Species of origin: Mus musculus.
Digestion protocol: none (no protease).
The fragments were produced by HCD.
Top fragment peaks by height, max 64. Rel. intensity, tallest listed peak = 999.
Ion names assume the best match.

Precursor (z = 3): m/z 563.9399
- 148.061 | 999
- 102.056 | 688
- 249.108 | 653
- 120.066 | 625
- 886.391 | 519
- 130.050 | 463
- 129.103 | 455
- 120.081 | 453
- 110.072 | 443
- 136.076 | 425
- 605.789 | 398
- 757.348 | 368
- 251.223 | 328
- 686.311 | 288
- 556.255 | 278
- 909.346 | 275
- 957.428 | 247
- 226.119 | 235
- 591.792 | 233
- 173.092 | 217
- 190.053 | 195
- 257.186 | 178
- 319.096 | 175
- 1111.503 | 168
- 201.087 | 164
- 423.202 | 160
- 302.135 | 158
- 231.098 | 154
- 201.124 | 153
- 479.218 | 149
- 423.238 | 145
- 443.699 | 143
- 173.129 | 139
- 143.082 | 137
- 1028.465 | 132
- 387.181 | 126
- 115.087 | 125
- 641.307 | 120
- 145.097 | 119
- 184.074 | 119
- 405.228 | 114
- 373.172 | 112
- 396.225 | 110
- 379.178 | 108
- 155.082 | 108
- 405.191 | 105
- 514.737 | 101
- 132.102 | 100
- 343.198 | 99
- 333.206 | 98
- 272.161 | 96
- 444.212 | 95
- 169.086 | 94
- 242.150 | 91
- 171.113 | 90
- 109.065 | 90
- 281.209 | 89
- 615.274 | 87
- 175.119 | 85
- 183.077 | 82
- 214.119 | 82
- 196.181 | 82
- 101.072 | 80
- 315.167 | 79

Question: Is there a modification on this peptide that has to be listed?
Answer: Affirmative: acetylation on the N-terminus.

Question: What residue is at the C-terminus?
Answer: Glutamate, i.e. E.

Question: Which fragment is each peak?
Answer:
- 148.061: y1 +E
- 249.108: y2 +T
- 130.050: b1 +[Acetyl]-S
- 201.087: b2 +A
- 615.274: b5 +ERE
- 686.311: b6 +A
- 757.348: b7 +A
- 379.178: b7^2
- 886.391: b8 +E
- 443.699: b8^2
- 957.428: b9 +A
- 479.218: b9^2
- 1028.465: b10 +A
- 514.737: b10^2
- 231.098: y2-H2O
- 373.172: y4-H2O
- 444.212: y5-H2O
- 183.077: b2-H2O
- 1111.503: b11-H2O
- 556.255: b11-H2O^2
- 605.789: b12-H2O^2
- 641.307: b13-H2O^2
- 102.056: a1
- 173.092: a2
- 302.135: a3
- 115.087: internal AA-CO
- 143.082: internal AA
- 171.113: internal VA
- 173.129: internal TV-CO
- 201.124: internal TV
- 214.119: internal AAA
- 242.150: internal VAA
- 272.161: internal ATV
- 315.167: internal AAAT
- 343.198: internal AATV

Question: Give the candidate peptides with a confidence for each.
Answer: [Acetyl]-SAEREAAEAATVAAATE
Estimated probability: 99%

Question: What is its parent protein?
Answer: Synaptic vesicle membrane protein VAT-1 homolog (Vat1, Q62465), residues 2 to 18.